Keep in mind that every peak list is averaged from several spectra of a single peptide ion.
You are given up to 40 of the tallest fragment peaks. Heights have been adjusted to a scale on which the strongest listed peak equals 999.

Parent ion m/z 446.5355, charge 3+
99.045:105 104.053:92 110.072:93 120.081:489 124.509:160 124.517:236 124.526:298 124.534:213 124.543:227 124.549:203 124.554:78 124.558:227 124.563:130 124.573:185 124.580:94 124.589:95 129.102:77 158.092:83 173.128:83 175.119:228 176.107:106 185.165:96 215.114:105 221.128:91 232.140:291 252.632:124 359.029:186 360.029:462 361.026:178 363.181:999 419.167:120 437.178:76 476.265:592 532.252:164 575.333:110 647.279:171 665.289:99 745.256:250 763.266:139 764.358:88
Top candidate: ESHT[+79.9663]IDVLMGR 0.60; alternatively ES[+79.9663]HTIDVLMGR 0.35
Too few site-determining ions to place the modification firmly.
Source protein: Transcriptional regulatory protein PhoP (phoP, P23836); Protein's organism: Escherichia coli
Peak labels for the leading candidate: 175.119 -> y1; 232.140 -> y2; 363.181 -> y3; 476.265 -> y4; 575.333 -> y5; 763.266 -> b6; 158.092 -> y1-NH3; 215.114 -> y2-NH3; 437.178 -> b4-H3PO4; 665.289 -> b6-H3PO4; 745.256 -> b6-H2O; 764.358 -> b7-H3PO4; 104.053 -> imm(M); 110.072 -> imm(H)

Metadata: The sample was prepared from Escherichia coli. Fragmentation: HCD.